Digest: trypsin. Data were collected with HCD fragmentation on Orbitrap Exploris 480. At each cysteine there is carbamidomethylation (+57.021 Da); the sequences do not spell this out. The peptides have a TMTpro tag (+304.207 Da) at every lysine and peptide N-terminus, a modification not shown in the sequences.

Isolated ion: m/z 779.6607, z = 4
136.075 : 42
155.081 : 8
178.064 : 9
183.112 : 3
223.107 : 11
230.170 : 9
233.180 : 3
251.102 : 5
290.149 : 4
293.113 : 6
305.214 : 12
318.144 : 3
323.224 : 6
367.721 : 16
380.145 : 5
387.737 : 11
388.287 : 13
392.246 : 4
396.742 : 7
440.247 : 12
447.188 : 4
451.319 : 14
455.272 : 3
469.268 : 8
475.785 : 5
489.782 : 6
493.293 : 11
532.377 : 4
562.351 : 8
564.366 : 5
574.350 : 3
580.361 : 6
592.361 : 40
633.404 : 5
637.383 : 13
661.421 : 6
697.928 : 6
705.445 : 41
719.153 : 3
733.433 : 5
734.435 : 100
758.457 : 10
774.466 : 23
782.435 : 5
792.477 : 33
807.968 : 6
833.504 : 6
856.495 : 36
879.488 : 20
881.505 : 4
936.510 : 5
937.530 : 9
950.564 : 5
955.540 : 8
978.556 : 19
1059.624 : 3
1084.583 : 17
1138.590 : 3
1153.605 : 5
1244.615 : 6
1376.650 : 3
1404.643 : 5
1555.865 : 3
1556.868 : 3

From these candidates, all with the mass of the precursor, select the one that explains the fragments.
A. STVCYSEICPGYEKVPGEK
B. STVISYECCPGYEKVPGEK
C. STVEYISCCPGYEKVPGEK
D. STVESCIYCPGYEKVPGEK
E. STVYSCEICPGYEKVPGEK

Answer B: STVISYECCPGYEKVPGEK. Counting the matched b and y ions gives 16 for A, 20 for B, 17 for C, 16 for D and 16 for E.

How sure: near certain, 99%
Identified fragments:
m/z 451.319: y1
m/z 580.361: y2
m/z 637.383: y3
m/z 734.435: y4
m/z 367.721: y4^2
m/z 833.504: y5
m/z 633.404: y6^2
m/z 697.928: y7^2
m/z 807.968: y9^2
m/z 856.495: y10^2
m/z 936.510: y11^2
m/z 392.246: b1
m/z 493.293: b2
m/z 592.361: b3
m/z 705.445: b4
m/z 792.477: b5
m/z 955.540: b6
m/z 1084.583: b7
m/z 1244.615: b8
m/z 1404.643: b9
m/z 562.351: y2-H2O
m/z 574.350: b3-H2O
m/z 774.466: b5-H2O
m/z 937.530: b6-H2O
m/z 564.366: a3
m/z 1376.650: a9
m/z 155.081: int PG
m/z 223.107: int SY-CO
m/z 251.102: int SY
m/z 293.113: int YE
m/z 318.144: int PGY
m/z 380.145: int SYE
m/z 447.188: int PGYE
m/z 532.377: int KV
m/z 661.421: int EKV
m/z 782.435: int GYEK
m/z 879.488: int PGYEK
m/z 978.556: int PGYEKV
m/z 136.075: imm. Y
m/z 305.214: tag ion